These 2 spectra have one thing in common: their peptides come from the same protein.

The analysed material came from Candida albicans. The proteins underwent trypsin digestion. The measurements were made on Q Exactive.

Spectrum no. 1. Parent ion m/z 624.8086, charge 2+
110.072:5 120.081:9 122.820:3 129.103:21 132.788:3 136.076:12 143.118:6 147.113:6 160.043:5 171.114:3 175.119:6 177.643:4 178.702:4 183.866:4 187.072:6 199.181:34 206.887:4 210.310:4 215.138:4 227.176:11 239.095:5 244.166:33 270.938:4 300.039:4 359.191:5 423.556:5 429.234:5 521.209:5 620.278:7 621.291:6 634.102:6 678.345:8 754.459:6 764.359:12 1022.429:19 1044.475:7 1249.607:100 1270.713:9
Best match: LLEEYNQDPK
Chance of being right: 99%
Runners-up: none close
Explained peaks:
110.072 5 ?
120.081 9 ?
122.820 3 ?
129.103 21 y1-H2O
132.788 3 ?
136.076 12 immonium Y
143.118 6 ?
147.113 6 y1
160.043 5 ?
171.114 3 ?
175.119 6 ?
177.643 4 ?
178.702 4 ?
183.866 4 ?
187.072 6 ?
199.181 34 a2
206.887 4 ?
210.310 4 ?
215.138 4 ?
227.176 11 b2
239.095 5 ?
244.166 33 y2
270.938 4 ?
300.039 4 ?
359.191 5 y3
423.556 5 ?
429.234 5 ?
521.209 5 ?
620.278 7 ?
621.291 6 ?
634.102 6 ?
678.345 8 ?
754.459 6 ?
764.359 12 y6
1022.429 19 y8
1044.475 7 ?
1249.607 100 ?
1270.713 9 ?

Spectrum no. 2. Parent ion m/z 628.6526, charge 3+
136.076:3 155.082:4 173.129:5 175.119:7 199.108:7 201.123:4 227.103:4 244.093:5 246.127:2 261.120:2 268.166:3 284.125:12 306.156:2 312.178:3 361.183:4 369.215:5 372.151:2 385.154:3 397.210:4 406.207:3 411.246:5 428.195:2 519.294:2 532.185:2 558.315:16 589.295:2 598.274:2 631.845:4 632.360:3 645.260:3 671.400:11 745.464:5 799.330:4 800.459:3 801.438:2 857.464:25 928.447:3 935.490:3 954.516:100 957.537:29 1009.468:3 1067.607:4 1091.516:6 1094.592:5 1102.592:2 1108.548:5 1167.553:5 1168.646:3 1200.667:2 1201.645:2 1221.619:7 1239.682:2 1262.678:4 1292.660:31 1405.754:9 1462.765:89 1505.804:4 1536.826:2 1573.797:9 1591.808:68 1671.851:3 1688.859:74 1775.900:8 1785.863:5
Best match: AGDQC(+57.02)LATLPGEIFVHR
Chance of being right: 99%
Runners-up: none close
Explained peaks:
136.076 3 ?
155.082 4 ?
173.129 5 ?
175.119 7 y1
199.108 7 ?
201.123 4 ?
227.103 4 ?
244.093 5 b3
246.127 2 ?
261.120 2 ?
268.166 3 internal-LPG
284.125 12 internal-PGE
306.156 2 ?
312.178 3 y2
361.183 4 ?
369.215 5 internal-TLPG
372.151 2 b4
385.154 3 ?
397.210 4 internal-LPGE
406.207 3 ?
411.246 5 y3
428.195 2 ?
519.294 2 ?
532.185 2 b5
558.315 16 y4
589.295 2 ?
598.274 2 ?
631.845 4 ?
632.360 3 ?
645.260 3 ?
671.400 11 y5
745.464 5 ?
799.330 4 ?
800.459 3 ?
801.438 2 ?
857.464 25 y7
928.447 3 ?
935.490 3 ?
954.516 100 y8
957.537 29 ?
1009.468 3 ?
1067.607 4 y9
1091.516 6 ?
1094.592 5 ?
1102.592 2 ?
1108.548 5 ?
1167.553 5 ?
1168.646 3 y10
1200.667 2 ?
1201.645 2 ?
1221.619 7 ?
1239.682 2 y11
1262.678 4 ?
1292.660 31 ?
1405.754 9 ?
1462.765 89 ?
1505.804 4 ?
1536.826 2 ?
1573.797 9 ?
1591.808 68 ?
1671.851 3 ?
1688.859 74 ?
1775.900 8 ?
1785.863 5 ?

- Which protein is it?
  Carbonic anhydrase (NCE103, Q5AJ71).

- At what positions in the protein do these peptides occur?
  AGDQCLATLPGEIFVHR (111-127), LLEEYNQDPK (197-206).

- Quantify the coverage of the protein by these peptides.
  The coverage comes to 27 of 281 residues, or 10%.